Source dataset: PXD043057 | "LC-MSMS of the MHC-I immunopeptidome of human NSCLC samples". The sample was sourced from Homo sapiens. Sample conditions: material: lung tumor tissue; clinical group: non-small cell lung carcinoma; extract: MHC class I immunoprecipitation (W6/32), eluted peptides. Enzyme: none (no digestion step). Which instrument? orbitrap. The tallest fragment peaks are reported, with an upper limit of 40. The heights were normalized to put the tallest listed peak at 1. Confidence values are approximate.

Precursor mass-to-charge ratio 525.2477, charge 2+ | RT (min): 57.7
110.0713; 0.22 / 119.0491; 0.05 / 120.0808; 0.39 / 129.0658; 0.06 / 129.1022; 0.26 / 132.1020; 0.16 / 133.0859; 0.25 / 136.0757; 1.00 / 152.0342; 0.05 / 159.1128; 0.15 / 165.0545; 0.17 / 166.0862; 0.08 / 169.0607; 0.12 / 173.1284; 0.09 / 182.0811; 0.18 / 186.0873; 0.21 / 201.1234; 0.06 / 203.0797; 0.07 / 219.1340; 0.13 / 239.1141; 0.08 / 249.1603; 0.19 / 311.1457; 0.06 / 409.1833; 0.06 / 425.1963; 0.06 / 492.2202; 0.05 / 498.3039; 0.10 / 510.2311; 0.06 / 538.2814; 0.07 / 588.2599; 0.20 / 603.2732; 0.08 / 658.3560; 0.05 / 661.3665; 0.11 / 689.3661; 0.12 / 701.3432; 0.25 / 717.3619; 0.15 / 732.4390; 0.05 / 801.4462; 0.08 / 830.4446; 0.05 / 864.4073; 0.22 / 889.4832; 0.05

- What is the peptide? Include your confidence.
  GQYLFCRY
Match confidence: very strong

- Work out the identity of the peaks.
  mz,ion
182.0811,y1
588.2599,y4
701.3432,y5
864.4073,y6
186.0873,b2
169.0607,b2-17
120.0808,immonium F
136.0757,immonium Y

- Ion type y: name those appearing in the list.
  y1, y4, y5 and y6.